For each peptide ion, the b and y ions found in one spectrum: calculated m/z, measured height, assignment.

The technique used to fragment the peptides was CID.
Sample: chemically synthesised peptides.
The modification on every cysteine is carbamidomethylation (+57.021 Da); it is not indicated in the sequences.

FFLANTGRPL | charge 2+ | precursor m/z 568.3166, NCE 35
[229.15] 37 "y2"
[295.14] 57 "b2"
[329.19] 1 "y6++"
[364.71] 1 "y7++"
[385.26] 8 "y3"
[408.23] 39 "b3"
[421.25] 19 "y8++"
[442.28] 47 "y4"
[454.24] 6 "b8++"
[479.27] 28 "b4"
[494.78] 9 "y9++"
[502.77] 17 "b9++"
[543.32] 30 "y5"
[593.31] 10 "b5"
[657.37] 69 "y6"
[694.36] 13 "b6"
[728.40] 76 "y7"
[751.38] 2 "b7"
[841.49] 100 "y8"
[907.48] 82 "b8"
[988.56] 2 "y9"
[1004.53] 1 "b9"

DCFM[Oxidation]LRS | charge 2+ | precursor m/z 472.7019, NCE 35
[262.15] 14 "y2"
[276.06] 31 "b2"
[335.17] 2 "y5++"
[375.24] 21 "y3"
[415.19] 10 "y6++"
[420.18] 100 "b6++"
[423.13] 7 "b3"
[522.27] 23 "y4"
[570.17] 11 "b4"
[669.34] 82 "y5"
[683.25] 7 "b5"
[839.35] 12 "b6"

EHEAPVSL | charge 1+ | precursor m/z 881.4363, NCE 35
[267.11] 12 "b2"
[318.20] 1 "y3"
[396.15] 32 "b3"
[415.26] 98 "y4"
[467.19] 100 "b4"
[486.29] 48 "y5"
[564.24] 4 "b5"
[615.33] 12 "y6"
[663.31] 63 "b6"
[750.34] 65 "b7"
[752.39] 12 "y7"

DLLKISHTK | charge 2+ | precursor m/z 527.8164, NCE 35
[229.12] 41 "b2"
[248.16] 19 "y2"
[342.20] 19 "b3"
[357.22] 13 "y6++"
[385.22] 10 "y3"
[404.24] 19 "b7++"
[413.76] 60 "y7++"
[454.76] 36 "b8++"
[470.30] 81 "b4"
[472.25] 48 "y4"
[583.38] 23 "b5"
[585.34] 100 "y5"
[670.41] 8 "b6"
[713.43] 86 "y6"
[807.47] 32 "b7"
[826.51] 38 "y7"
[908.52] 31 "b8"

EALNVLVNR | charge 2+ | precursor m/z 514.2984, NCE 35
[175.12] 3 "y1"
[201.09] 4 "b2"
[289.16] 43 "y2"
[314.17] 3 "b3"
[357.72] 2 "y6++"
[388.23] 52 "y3"
[414.26] 10 "y7++"
[428.21] 4 "b4"
[501.31] 100 "y4"
[527.28] 12 "b5"
[600.38] 19 "y5"
[640.37] 7 "b6"
[714.43] 18 "y6"
[739.43] 5 "b7"
[827.51] 7 "y7"

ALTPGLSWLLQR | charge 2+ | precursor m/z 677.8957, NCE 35
[286.18] 5 "b3"
[303.18] 2 "y2"
[416.26] 3 "y3"
[529.35] 3 "y4"
[535.31] 100 "y9++"
[553.33] 3 "b6"
[585.84] 41 "y10++"
[640.37] 2 "b7"
[715.42] 4 "y5"
[802.46] 8 "y6"
[826.45] 1 "b8"
[939.53] 3 "b9"
[972.56] 2 "y8"
[1052.61] 2 "b10"
[1069.62] 21 "y9"
[1170.66] 2 "y10"
[1180.67] 2 "b11"

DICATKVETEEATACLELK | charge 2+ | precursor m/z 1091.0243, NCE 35
[389.15] 14 "b3"
[460.19] 9 "b4"
[502.32] 8 "y4"
[509.75] 1 "b9++"
[517.76] 2 "y9++"
[561.23] 20 "b5"
[574.27] 2 "b10++"
[638.79] 2 "b11++"
[662.35] 22 "y5"
[674.31] 5 "b12++"
[689.33] 12 "b6"
[697.33] 3 "y12++"
[724.83] 1 "b13++"
[733.39] 24 "y6"
[746.86] 4 "y13++"
[760.35] 7 "b14++"
[788.40] 50 "b7"
[810.91] 15 "y14++"
[834.44] 33 "y7"
[840.37] 3 "b15++"
[861.43] 17 "y15++"
[896.91] 8 "b16++"
[905.48] 38 "y8"
[917.44] 28 "b8"
[961.43] 4 "b17++"
[976.97] 43 "y17++"
[1017.97] 6 "b18++"
[1018.49] 15 "b9"
[1033.51] 70 "y18++"
[1034.52] 61 "y9"
[1147.53] 11 "b10"
[1163.56] 32 "y10"
[1264.61] 53 "y11"
[1276.57] 13 "b11"
[1347.61] 16 "b12"
[1393.65] 100 "y12"
[1448.66] 12 "b13"
[1492.72] 83 "y13"
[1519.69] 12 "b14"
[1620.81] 22 "y14"
[1679.73] 4 "b15"
[1721.86] 13 "y15"
[1792.81] 6 "b16"
[1921.85] 9 "b17"

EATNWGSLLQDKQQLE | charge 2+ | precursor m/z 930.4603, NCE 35
[389.20] 1 "y3"
[517.26] 1 "y4"
[557.81] 2 "y9++"
[602.26] 5 "b5"
[629.84] 1 "y11++"
[645.36] 2 "y5"
[659.28] 3 "b6"
[672.33] 2 "b12++"
[722.88] 3 "y12++"
[736.36] 6 "b13++"
[746.31] 2 "b7"
[760.38] 6 "y6"
[779.90] 3 "y13++"
[800.39] 26 "b14++"
[830.42] 5 "y14++"
[856.93] 100 "b15++"
[859.39] 2 "b8"
[865.94] 7 "y15++"
[888.44] 7 "y7"
[972.48] 8 "b9"
[1001.53] 5 "y8"
[1100.54] 1 "b10"
[1114.61] 1 "y9"
[1201.64] 3 "y10"
[1215.56] 1 "b11"
[1258.66] 4 "y11"
[1343.66] 1 "b12"
[1471.72] 5 "b13"
[1599.78] 5 "b14"

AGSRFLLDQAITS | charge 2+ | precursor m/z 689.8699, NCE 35
[207.10] 6 "y2"
[320.18] 3 "y3"
[372.20] 2 "b4"
[373.22] 2 "b7++"
[391.22] 2 "y4"
[494.76] 4 "b9++"
[519.28] 7 "y5"
[530.28] 82 "b10++"
[586.82] 97 "b11++"
[625.84] 1 "y11++"
[632.35] 13 "b6"
[634.30] 10 "y6"
[637.35] 100 "b12++"
[745.44] 29 "b7"
[747.39] 7 "y7"
[860.47] 17 "y8"
[988.52] 17 "b9"
[1007.54] 2 "y9"
[1059.56] 42 "b10"
[1172.64] 71 "b11"

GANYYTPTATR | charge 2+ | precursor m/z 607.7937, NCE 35
[243.11] 8 "b3"
[276.17] 4 "y2"
[347.20] 3 "y3"
[405.21] 2 "y7++"
[406.17] 25 "b4"
[448.25] 3 "y4"
[543.76] 26 "y9++"
[545.30] 73 "y5"
[569.24] 45 "b5"
[579.28] 5 "y10++"
[646.35] 91 "y6"
[670.28] 33 "b6"
[809.42] 100 "y7"
[939.42] 4 "b9"
[972.48] 15 "y8"
[1040.47] 3 "b10"

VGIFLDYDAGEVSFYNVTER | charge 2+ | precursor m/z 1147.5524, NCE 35
[405.21] 12 "y3"
[417.25] 3 "b4"
[504.28] 6 "y4"
[530.33] 3 "b5"
[618.32] 22 "y5"
[645.36] 9 "b6"
[650.81] 1 "y11++"
[686.33] 2 "y12++"
[743.84] 1 "y13++"
[781.38] 37 "y6"
[808.42] 7 "b7"
[825.38] 2 "y14++"
[882.89] 2 "y15++"
[923.45] 13 "b8"
[928.45] 31 "y7"
[939.43] 2 "y16++"
[994.49] 18 "b9"
[1012.97] 13 "y17++"
[1015.48] 100 "y8"
[1051.51] 12 "b10"
[1069.51] 2 "y18++"
[1098.02] 4 "y19++"
[1114.55] 63 "y9"
[1180.55] 22 "b11"
[1243.60] 19 "y10"
[1279.62] 36 "b12"
[1300.62] 53 "y11"
[1366.65] 8 "b13"
[1371.65] 29 "y12"
[1486.68] 32 "y13"
[1513.72] 7 "b14"
[1649.74] 19 "y14"
[1676.78] 9 "b15"
[1764.77] 16 "y15"
[1790.83] 3 "b16"
[1877.86] 5 "y16"
[1889.90] 13 "b17"
[1990.94] 1 "b18"

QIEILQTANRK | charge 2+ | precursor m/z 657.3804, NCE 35
[371.19] 50 "b3"
[484.28] 25 "b4"
[488.29] 50 "y4"
[536.81] 75 "y9++"
[584.33] 75 "b10++"
[589.34] 75 "y5"
[717.40] 100 "y6"
[830.48] 100 "y7"
[943.57] 50 "y8"
[1072.61] 75 "y9"